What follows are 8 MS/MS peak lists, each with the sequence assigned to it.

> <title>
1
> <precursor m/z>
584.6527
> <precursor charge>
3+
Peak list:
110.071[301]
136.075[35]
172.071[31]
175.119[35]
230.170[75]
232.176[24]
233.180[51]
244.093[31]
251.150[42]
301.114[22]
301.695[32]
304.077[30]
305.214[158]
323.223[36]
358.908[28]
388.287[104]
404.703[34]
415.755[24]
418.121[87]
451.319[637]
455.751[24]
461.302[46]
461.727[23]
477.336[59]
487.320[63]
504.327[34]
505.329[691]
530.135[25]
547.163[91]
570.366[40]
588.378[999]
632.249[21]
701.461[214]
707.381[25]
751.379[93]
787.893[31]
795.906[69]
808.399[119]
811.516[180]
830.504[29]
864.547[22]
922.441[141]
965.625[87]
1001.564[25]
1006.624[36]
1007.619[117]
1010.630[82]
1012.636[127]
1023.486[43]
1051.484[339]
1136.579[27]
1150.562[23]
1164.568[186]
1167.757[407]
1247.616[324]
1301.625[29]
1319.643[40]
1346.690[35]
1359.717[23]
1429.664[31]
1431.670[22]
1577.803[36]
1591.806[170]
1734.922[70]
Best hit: [+304.2071]-TVPC[+45.9877]GNELHK[+304.2071]
Assignment confidence: fairly confident, 90%
From protein: Ras-related protein Rab-31 (Rab31, Q921E2)
Peak identities: 588.378 -> y2+, 505.329 -> b2+, 451.319 -> y1+, 1051.484 -> b7+, 1247.616 -> y8+, 110.071 -> imm(H), 701.461 -> y3+, 1164.568 -> b8+, 305.214 -> intact tag, 922.441 -> b6+, 808.399 -> b5+, 751.379 -> b4+, 547.163 -> internal-PC[+45.9877]GNE, 418.121 -> internal-PC[+45.9877]GN, 487.320 -> b2-H2O+, 477.336 -> a2+, 1023.486 -> a7+, 251.150 -> internal-LH, 570.366 -> y2-H2O+, 1346.690 -> y9+, 244.093 -> internal-NE, 172.071 -> internal-GN, 304.077 -> internal-PC[+45.9877]G, 830.504 -> y4+, 1301.625 -> b9+, 1136.579 -> a8+, 1001.564 -> y6+, 415.755 -> y4++, 1150.562 -> y7+, 301.114 -> internal-GNE

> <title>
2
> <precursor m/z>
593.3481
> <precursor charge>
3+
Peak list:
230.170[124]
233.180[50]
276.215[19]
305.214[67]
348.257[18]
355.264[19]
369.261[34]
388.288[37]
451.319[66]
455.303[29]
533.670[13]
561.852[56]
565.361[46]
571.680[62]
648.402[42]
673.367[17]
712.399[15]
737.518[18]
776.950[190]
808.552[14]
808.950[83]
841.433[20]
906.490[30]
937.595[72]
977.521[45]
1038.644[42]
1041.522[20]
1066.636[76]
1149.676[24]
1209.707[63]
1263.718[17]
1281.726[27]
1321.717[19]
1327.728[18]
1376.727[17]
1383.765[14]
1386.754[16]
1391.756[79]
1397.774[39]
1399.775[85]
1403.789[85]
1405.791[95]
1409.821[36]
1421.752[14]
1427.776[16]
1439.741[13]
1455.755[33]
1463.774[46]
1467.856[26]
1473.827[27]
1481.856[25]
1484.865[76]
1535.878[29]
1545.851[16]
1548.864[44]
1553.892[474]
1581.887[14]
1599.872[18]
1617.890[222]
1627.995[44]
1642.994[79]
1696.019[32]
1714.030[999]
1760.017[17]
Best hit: (+304.21)-K(+304.21)AEEM(+15.99)NK(+304.21)
Assignment confidence: fairly confident, 90%
Theoretical neutral mass: 1777.0226 Da; Share of listed intensity explained: 16%
Peak identities: 1066.636 -> b4+, 937.595 -> b3+, 305.214 -> intact tag, 451.319 -> y1+, 565.361 -> y2+, 977.521 -> y6-CH4SO+, 648.402 -> y3-CH4SO+, 1038.644 -> a4+, 369.261 -> b1++, 906.490 -> y5-CH4SO+, 1149.676 -> b5-CH4SO+, 1041.522 -> y6+, 841.433 -> y4+, 1327.728 -> b6+, 737.518 -> b1+, 1263.718 -> b6-CH4SO+, 712.399 -> y3+, 808.552 -> b2+

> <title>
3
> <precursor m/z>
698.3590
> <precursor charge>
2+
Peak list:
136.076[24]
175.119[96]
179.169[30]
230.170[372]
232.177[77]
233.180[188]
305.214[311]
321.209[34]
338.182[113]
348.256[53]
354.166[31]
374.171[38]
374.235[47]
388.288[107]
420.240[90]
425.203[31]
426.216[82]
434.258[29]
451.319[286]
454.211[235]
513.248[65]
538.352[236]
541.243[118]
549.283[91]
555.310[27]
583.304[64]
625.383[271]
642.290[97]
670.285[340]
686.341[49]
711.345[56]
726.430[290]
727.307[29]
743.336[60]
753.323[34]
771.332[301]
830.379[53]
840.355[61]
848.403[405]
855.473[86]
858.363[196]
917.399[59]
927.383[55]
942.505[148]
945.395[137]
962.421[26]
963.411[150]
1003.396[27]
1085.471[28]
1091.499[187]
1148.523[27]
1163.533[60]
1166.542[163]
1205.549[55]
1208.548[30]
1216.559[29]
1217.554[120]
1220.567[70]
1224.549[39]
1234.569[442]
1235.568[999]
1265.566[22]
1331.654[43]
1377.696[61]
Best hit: [+304.2071]-C[+45.9877]SETSSK[+304.2071]
Assignment confidence: fairly confident, 90%
From protein: Ankycorbin (Rai14, Q9EP71)
Peak identities: 670.285 -> b3+, 305.214 -> intact tag, 771.332 -> b4+, 726.430 -> y4+, 451.319 -> y1+, 625.383 -> y3+, 538.352 -> y2+, 454.211 -> b1+, 858.363 -> b5+, 942.505 -> y6+, 945.395 -> b6+, 541.243 -> b2+, 642.290 -> a3+, 855.473 -> y5+, 426.216 -> a1+, 513.248 -> a2+, 840.355 -> b5-H2O+, 743.336 -> a4+, 917.399 -> a6+, 927.383 -> b6-H2O+, 753.323 -> b4-H2O+

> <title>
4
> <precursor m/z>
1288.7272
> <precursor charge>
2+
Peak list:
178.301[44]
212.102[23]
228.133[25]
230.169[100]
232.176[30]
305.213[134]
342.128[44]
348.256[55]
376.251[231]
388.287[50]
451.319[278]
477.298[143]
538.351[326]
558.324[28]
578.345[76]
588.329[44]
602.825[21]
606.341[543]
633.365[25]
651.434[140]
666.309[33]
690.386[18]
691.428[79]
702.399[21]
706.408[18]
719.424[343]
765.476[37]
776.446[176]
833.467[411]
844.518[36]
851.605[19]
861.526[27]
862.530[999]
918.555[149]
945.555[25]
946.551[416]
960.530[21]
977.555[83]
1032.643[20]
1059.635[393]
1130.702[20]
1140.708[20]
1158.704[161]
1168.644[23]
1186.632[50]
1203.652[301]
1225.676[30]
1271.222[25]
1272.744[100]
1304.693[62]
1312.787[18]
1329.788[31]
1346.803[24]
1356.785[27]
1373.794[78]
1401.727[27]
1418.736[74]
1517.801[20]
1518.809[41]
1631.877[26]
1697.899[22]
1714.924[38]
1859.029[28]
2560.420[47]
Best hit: (+304.21)-ATEIGGILVNTPEDPNLSK(+304.21)
Assignment confidence: confident, 99%
Theoretical neutral mass: 2575.4354 Da; Share of listed intensity explained: 89%; From protein: Bifunctional epoxide hydrolase 2 (Ephx2, P34914)
Peak identities: 862.530 -> y5+, 606.341 -> b3+, 946.551 -> b7+, 833.467 -> b6+, 1059.635 -> b8+, 719.424 -> b4+, 538.351 -> y2+, 1203.652 -> y8+, 451.319 -> y1+, 376.251 -> b1+, 776.446 -> b5+, 1158.704 -> b9+, 918.555 -> a7+, 477.298 -> b2+, 651.434 -> y3+, 305.213 -> intact tag, 1272.744 -> b10+, 977.555 -> y6+, 691.428 -> a4+, 1373.794 -> b11+, 578.345 -> a3+, 1418.736 -> y10+, 1304.693 -> y9+, 348.256 -> a1+, 1186.632 -> y8-NH3+, 342.128 -> internal-PED, 588.329 -> b3-H2O+, 1714.924 -> b14+, 765.476 -> y4+, 844.518 -> y5-H2O+, 666.309 -> internal-PEDPNL, 1401.727 -> y10-NH3+, 228.133 -> internal-NL, 212.102 -> internal-PN, 1697.899 -> b14-NH3+, 960.530 -> y6-NH3+, 1517.801 -> y11+, 1130.702 -> a9+

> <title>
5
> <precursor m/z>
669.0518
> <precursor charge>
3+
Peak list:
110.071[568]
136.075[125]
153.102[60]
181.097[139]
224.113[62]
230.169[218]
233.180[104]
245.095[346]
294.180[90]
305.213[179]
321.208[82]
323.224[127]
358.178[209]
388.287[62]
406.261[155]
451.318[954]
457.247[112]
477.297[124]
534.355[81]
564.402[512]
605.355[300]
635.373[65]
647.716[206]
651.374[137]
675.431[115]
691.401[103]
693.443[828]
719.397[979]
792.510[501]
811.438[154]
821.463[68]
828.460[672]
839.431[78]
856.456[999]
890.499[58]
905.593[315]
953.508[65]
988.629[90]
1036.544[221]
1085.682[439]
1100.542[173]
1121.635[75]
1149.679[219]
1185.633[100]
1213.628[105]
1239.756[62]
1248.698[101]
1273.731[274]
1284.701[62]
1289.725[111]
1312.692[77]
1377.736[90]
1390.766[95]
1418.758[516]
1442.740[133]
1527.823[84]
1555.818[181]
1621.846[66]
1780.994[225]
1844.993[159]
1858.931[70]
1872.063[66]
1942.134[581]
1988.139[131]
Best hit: (+304.21)-TAQNHPM(+15.99)LVELK(+304.21)
Assignment confidence: confident, 99%
Theoretical neutral mass: 2004.1323 Da; Share of listed intensity explained: 69%; From protein: U6 snRNA-associated Sm-like protein LSm4 (Lsm4, Q9QXA5)
Peak identities: 856.456 -> b5+, 719.397 -> b4+, 451.318 -> y1+, 693.443 -> y3+, 828.460 -> a5+, 110.071 -> imm(H), 564.402 -> y2+, 792.510 -> y4+, 1085.682 -> y7-CH4SO+, 245.095 -> internal-PM(+15.99), 905.593 -> y5+, 605.355 -> b3+, 1036.544 -> b7-CH4SO+, 1149.679 -> y7+, 358.178 -> internal-PM(+15.99)L, 647.716 -> p-CH4SO+++, 305.213 -> intact tag, 1100.542 -> b7+, 406.261 -> b1+, 477.297 -> b2+, 675.431 -> y3-H2O+, 457.247 -> internal-PM(+15.99)LV, 1213.628 -> b8+, 691.401 -> a4+, 1248.698 -> b9-CH4SO+, 1185.633 -> a8+, 1377.736 -> b10-CH4SO+, 988.629 -> y6-CH4SO+, 839.431 -> b5-NH3+, 1312.692 -> b9+, 953.508 -> b6+, 1284.701 -> a9+

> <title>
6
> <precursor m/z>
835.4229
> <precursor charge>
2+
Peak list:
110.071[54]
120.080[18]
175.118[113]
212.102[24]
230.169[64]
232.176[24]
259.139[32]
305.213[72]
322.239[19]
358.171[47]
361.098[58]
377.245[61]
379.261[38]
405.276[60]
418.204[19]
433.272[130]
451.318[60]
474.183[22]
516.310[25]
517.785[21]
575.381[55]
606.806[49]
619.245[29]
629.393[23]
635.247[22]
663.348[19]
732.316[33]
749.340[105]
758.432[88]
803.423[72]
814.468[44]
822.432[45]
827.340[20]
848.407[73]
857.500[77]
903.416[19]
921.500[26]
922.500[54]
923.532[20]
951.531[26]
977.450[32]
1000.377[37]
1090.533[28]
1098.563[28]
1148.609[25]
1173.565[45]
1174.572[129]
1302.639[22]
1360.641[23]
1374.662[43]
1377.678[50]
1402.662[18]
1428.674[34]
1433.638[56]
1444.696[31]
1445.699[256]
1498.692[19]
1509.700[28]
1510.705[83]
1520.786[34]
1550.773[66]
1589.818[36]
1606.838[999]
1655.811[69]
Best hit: [+304.2071]-QM[+15.9949]IEVPNC[+45.9877]ITR
Assignment confidence: fairly confident, 90%
Peak identities: 433.272 -> b1+, 175.118 -> y1+, 749.340 -> y6+, 758.432 -> b4-CH4SO+, 857.500 -> b5-CH4SO+, 848.407 -> y7+, 305.213 -> intact tag, 803.423 -> p-CH4SO++, 405.276 -> a1+, 1173.565 -> y10-CH4SO+, 822.432 -> b4+, 732.316 -> y6-NH3+, 259.139 -> y2-NH3+, 977.450 -> y8+, 1090.533 -> y9+, 921.500 -> b5+, 516.310 -> b2-CH4SO+, 629.393 -> b3-CH4SO+

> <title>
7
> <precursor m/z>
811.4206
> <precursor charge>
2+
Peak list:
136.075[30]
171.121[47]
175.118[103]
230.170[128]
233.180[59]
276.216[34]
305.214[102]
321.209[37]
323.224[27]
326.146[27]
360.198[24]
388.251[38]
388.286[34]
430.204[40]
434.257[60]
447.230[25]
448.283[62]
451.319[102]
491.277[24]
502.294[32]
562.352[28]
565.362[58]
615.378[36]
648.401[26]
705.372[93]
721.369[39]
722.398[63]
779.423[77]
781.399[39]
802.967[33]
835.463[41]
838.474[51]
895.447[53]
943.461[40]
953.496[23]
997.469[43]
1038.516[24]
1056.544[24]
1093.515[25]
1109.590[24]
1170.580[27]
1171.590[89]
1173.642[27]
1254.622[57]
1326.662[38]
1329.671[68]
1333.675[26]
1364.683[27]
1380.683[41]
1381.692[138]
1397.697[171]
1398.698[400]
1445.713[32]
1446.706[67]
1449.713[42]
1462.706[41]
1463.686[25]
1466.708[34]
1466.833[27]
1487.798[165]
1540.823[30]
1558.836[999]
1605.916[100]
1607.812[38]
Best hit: (+304.21)-M(+15.99)NLYGIYSGQR
Assignment confidence: fairly confident, 90%
Theoretical neutral mass: 1620.8255 Da; Share of listed intensity explained: 15%
Peak identities: 175.118 -> y1+, 305.214 -> intact tag, 705.372 -> y6-H2O+, 779.423 -> p-CH4SO++, 835.463 -> b5-CH4SO+, 943.461 -> y8+, 430.204 -> y4-NH3+, 615.378 -> b3-CH4SO+, 502.294 -> b2-CH4SO+, 136.075 -> imm(Y), 1170.580 -> y10+, 447.230 -> y4+, 1056.544 -> y9+, 360.198 -> y3+

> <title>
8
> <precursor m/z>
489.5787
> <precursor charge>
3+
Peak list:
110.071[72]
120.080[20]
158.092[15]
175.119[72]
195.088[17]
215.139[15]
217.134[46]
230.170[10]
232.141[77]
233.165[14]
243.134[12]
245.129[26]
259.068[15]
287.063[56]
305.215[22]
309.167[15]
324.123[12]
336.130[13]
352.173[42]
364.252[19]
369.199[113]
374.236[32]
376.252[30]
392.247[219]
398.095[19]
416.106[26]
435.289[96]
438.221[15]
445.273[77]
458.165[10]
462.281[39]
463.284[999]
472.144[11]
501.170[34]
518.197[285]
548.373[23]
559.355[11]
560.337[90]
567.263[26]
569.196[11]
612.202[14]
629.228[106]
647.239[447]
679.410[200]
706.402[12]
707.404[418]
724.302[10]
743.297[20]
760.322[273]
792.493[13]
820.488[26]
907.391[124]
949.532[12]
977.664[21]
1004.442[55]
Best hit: [+304.2071]-SAPFIEC[+45.9877]HGR
Assignment confidence: fairly confident, 90%
Peak identities: 463.284 -> b2+, 647.239 -> y5+, 707.404 -> b4+, 518.197 -> y4+, 760.322 -> y6+, 392.247 -> b1+, 679.410 -> a4+, 907.391 -> y7+, 369.199 -> y3+, 629.228 -> y5-H2O+, 435.289 -> a2+, 560.337 -> b3+, 445.273 -> b2-H2O+, 232.141 -> y2+, 175.119 -> y1+, 110.071 -> imm(H), 287.063 -> internal-C[+45.9877]H, 1004.442 -> y8+, 217.134 -> internal-PF-CO, 352.173 -> y3-NH3+, 501.170 -> y4-NH3+, 820.488 -> b5+, 416.106 -> internal-EC[+45.9877]H, 245.129 -> internal-PF, 305.215 -> intact tag, 120.080 -> imm(F), 743.297 -> y6-NH3+, 364.252 -> a1+, 398.095 -> internal-EC[+45.9877]H-H2O, 195.088 -> internal-HG, 259.068 -> internal-C[+45.9877]H-CO, 215.139 -> internal-IE-CO, 158.092 -> y1-NH3+, 792.493 -> a5+, 243.134 -> internal-IE, 324.123 -> y5++, 949.532 -> b6+

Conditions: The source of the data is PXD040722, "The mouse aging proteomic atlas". Sample: Mus musculus. Protease for the digest: trypsin. Spectra were acquired on Orbitrap Fusion Lumos.